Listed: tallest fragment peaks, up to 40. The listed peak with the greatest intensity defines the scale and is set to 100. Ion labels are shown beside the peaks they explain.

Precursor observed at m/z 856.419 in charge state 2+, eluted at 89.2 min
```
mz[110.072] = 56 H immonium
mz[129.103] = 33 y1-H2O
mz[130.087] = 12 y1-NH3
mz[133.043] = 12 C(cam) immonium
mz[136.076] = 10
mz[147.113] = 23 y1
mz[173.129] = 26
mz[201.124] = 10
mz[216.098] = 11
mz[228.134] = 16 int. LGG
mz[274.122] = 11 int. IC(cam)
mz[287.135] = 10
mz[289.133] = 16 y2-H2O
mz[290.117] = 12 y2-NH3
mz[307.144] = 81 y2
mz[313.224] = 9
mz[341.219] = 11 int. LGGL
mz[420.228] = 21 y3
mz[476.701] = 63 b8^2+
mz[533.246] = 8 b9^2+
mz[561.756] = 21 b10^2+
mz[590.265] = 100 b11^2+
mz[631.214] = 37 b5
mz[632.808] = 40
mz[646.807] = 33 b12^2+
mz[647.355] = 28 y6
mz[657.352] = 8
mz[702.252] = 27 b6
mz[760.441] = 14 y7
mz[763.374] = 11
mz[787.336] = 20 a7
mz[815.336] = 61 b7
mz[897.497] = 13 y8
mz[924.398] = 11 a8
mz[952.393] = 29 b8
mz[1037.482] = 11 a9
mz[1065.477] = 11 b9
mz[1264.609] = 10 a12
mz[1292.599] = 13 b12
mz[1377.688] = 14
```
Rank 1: C(pyrocam)SREDAIHLGGLIC(cam)K, 0.70
Precursor neutral mass: 1710.823 Da

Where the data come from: Origin (species): Mus musculus. Recorded for this sample: fraction: SAX fraction pH 11. Protein cleavage by trypsin. Method used for fragmentation: HCD.